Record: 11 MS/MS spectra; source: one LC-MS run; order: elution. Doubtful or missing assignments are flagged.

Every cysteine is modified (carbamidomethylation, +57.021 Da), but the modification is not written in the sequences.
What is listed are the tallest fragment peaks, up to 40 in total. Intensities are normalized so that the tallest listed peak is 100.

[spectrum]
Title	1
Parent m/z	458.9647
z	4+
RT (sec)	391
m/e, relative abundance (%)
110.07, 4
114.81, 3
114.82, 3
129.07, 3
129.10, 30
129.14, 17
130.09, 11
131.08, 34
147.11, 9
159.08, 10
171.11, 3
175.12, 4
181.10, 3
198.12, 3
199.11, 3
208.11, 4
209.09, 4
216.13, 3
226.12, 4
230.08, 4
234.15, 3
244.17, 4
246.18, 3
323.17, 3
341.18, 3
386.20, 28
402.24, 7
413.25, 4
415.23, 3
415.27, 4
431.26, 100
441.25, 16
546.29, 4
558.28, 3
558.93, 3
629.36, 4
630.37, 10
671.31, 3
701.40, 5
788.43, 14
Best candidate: SAGGDENKENERPSAGSK
Estimated confidence: 60%
Runners-up: anything else (confidence 40%)
Measured neutral mass: 1831.830 Da
Peak identities:
y1-H2O	129.10
y1-NH3	130.09
a2	131.08
y1	147.11
b2	159.08
y2-H2O	216.13
int GGD	230.08
y2	234.15
y6	546.29
y16^3+	558.93

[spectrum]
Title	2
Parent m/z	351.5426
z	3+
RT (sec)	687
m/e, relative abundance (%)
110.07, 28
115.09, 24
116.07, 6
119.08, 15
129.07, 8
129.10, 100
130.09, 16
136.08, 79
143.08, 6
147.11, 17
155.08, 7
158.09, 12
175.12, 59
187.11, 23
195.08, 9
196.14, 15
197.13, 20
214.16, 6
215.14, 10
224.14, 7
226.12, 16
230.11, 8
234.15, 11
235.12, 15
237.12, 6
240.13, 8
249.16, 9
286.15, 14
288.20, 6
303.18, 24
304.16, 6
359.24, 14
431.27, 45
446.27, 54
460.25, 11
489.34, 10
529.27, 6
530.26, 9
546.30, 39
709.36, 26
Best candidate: LKEPHTISK
Estimated confidence: 90%
Precursor error: +3.2 ppm | Measured neutral mass: 1051.606 Da
Peak identities:
Imm-H	110.07
y1-H2O	129.10
y1-NH3	130.09
y1	147.11
y2	234.15
b5^2+	303.18

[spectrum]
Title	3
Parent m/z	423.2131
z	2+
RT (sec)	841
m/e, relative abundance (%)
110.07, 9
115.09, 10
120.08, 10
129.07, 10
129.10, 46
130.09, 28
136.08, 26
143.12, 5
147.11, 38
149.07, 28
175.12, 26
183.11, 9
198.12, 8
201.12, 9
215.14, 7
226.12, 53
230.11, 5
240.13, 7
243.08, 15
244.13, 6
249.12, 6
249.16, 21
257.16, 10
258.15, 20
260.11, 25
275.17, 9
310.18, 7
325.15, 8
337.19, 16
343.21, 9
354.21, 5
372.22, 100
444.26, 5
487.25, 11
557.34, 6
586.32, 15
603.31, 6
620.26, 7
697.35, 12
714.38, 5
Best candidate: MQVDPQK
Estimated confidence: 99%
Precursor error: +0.4 ppm | Measured neutral mass: 844.412 Da
Peak identities:
y1-H2O	129.10
y1-NH3	130.09
y1	147.11
int PQ-CO	198.12
int PQ	226.12
b2-NH3	243.08
y4^2+	244.13
y2-H2O	257.16
y2-NH3	258.15
b2	260.11
y2	275.17
y3-H2O	354.21
y3	372.22
y4	487.25
y5	586.32
y6-NH3	697.35
y6	714.38

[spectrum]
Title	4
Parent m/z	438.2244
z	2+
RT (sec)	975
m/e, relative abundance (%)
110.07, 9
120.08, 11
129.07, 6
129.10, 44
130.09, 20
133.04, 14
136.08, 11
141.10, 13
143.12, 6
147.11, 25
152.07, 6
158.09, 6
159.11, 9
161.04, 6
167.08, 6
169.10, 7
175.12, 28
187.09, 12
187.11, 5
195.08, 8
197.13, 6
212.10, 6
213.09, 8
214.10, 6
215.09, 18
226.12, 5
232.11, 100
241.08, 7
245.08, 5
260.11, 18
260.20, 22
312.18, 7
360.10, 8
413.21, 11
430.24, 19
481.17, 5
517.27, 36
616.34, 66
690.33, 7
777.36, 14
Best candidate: CVVSPTGR
Estimated confidence: 99%
Precursor error: +1.3 ppm | Measured neutral mass: 874.434 Da
Peak identities:
a1	133.04
y1-NH3	158.09
int VS-CO	159.11
int VS-H2O	169.10
y1	175.12
int VS	187.11
a2	232.11
b2	260.11
y4-NH3	413.21
y4	430.24
y5	517.27
y6	616.34

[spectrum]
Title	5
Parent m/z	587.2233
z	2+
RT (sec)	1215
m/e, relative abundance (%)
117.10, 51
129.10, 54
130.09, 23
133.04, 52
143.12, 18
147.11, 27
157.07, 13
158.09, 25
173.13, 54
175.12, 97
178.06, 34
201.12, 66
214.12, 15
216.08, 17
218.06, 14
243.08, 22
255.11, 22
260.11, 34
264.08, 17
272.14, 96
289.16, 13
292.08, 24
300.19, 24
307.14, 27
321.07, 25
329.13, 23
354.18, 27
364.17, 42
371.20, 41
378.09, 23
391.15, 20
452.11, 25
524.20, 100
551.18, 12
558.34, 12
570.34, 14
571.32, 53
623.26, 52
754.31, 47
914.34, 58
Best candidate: VCCMVCGCK
Estimated confidence: 99%
Precursor error: +4.4 ppm | Measured neutral mass: 1172.432 Da
Peak identities:
y1-H2O	129.10
y1-NH3	130.09
Imm-C(cam)	133.04
y1	147.11
b2	260.11
y2	307.14
y3	364.17
int CGC	378.09
int CMV	391.15
int CCM	452.11
y4	524.20
b4	551.18
y5	623.26
y6	754.31
y7	914.34

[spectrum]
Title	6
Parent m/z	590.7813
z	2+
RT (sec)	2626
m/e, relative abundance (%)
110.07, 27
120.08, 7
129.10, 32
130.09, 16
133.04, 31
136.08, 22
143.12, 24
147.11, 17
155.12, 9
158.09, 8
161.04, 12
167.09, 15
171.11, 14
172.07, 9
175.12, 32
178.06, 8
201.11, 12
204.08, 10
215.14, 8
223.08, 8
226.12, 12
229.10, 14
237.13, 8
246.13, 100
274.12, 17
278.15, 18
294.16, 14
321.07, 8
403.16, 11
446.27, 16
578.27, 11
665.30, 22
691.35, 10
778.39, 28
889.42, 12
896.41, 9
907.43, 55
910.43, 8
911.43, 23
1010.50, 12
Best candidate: CIELSCGSVR
Estimated confidence: 90%
Precursor error: +8.8 ppm | Measured neutral mass: 1179.548 Da
Peak identities:
a1	133.04
y1-NH3	158.09
y1	175.12
a2	246.13
b2	274.12
b3	403.16
y5	578.27
y6	665.30
y7	778.39
y8-H2O	889.42
y8	907.43

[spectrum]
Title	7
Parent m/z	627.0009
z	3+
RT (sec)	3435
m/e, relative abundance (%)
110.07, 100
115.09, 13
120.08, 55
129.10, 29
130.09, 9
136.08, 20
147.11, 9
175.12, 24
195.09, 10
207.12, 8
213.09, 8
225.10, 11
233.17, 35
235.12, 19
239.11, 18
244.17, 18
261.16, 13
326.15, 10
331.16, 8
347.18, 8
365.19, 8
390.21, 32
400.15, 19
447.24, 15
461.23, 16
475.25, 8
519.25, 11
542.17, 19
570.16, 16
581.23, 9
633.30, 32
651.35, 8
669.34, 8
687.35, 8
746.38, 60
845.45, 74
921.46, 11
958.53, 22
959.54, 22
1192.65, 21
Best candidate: IFTHSTPHIVLNEGSAR
Estimated confidence: 99%
Precursor error: +3.2 ppm | Measured neutral mass: 1877.981 Da
Peak identities:
Imm-H	110.07
Imm-F	120.08
y1	175.12
int PH-CO	207.12
int HS	225.10
a2	233.17
int PH	235.12
int TH	239.11
b2	261.16
int THS	326.15
y4	390.21
b8^2+	461.23
y5	519.25
y6	633.30
b6-H2O	669.34
b6	687.35
y7	746.38
y8	845.45
b8	921.46
y9	958.53
y9 iso1	959.54
y11	1192.65

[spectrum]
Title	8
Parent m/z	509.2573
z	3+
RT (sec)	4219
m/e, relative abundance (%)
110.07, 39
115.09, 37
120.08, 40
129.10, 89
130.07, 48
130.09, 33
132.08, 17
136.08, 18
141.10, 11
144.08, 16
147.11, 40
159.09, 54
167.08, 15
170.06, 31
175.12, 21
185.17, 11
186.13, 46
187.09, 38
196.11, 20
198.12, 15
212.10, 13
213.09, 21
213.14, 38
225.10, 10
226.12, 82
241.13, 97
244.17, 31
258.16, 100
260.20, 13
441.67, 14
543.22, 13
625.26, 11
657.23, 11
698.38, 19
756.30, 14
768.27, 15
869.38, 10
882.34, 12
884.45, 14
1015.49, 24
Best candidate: WVPQMADHSDVLK
Estimated confidence: 90%
Precursor error: +6.9 ppm | Measured neutral mass: 1524.750 Da
Peak identities:
Imm-H	110.07
y1-H2O	129.10
y1-NH3	130.09
y1	147.11
Imm-W	159.09
a2	258.16
y2	260.20
int PQMAD	543.22
y6	698.38
y8	884.45
y9	1015.49

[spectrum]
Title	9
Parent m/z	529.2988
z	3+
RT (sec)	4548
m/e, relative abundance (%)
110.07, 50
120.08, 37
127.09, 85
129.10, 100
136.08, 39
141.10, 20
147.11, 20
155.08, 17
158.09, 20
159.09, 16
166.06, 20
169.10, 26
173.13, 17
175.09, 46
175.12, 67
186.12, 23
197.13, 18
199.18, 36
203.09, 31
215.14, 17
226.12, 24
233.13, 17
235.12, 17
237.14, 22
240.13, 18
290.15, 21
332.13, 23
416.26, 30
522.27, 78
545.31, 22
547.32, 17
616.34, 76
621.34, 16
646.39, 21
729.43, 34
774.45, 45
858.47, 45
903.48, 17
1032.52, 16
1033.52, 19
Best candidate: LQNVAITGPAVPYSR
Estimated confidence: 60%
Runners-up: anything else (confidence 40%)
Measured neutral mass: 1584.875 Da
Peak identities:
Imm-Y	136.08
y1-NH3	158.09
y1	175.12
y4	522.27
y5	621.34

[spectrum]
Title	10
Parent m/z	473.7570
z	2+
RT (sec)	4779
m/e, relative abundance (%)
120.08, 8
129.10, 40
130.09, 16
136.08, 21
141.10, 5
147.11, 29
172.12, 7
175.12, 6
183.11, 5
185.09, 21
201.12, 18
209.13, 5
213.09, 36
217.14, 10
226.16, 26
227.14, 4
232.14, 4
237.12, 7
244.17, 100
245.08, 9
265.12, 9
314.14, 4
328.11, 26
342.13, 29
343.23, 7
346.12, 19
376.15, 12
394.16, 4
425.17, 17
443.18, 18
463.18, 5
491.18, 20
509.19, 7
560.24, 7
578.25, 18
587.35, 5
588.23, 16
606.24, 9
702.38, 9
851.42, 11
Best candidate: MLDLIEGR
Estimated confidence: 90%
Precursor error: +4.3 ppm | Measured neutral mass: 945.499 Da
Peak identities:
y1	175.12
a2	217.14
y2	232.14
y5	587.35
y6	702.38

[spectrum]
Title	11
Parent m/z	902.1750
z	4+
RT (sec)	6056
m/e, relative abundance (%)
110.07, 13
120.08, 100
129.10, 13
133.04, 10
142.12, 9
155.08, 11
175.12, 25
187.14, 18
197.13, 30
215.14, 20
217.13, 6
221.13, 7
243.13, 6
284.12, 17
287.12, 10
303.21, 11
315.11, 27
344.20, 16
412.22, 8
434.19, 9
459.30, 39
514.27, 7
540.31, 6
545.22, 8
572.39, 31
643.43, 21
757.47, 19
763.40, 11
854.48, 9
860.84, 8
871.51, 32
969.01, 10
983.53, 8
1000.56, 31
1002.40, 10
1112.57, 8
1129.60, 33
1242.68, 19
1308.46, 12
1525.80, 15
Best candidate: ITFPGCFTNSCCSHPLSNPGELEENNAIGVKR
Estimated confidence: 90%
Precursor error: +5.9 ppm | Measured neutral mass: 3604.671 Da
Peak identities:
Imm-H	110.07
Imm-F	120.08
Imm-C(cam)	133.04
int PG	155.08
y1	175.12
a2	187.14
b2-H2O	197.13
b2	215.14
int EL	243.13
int PGE	284.12
y2	303.21
int PGC	315.11
b3-H2O	344.20
int PLSN	412.22
y4	459.30
y5	572.39
y6	643.43
y7	757.47
y14^2+	763.40
y8-NH3	854.48
y8	871.51
y18^2+	969.01
y9-NH3	983.53
y9	1000.56
y10-NH3	1112.57
y10	1129.60
y11	1242.68
y14	1525.80

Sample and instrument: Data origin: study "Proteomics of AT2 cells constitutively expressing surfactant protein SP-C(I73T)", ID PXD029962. The specimen is from Mus musculus. Sample details: strain: C57BL/6J; material: isolated lung alveolar type 2 cells; genotype: wild type (WT/CreERT). enzyme=trypsin. Recorded with HCD fragmentation (instrument: Q Exactive HF).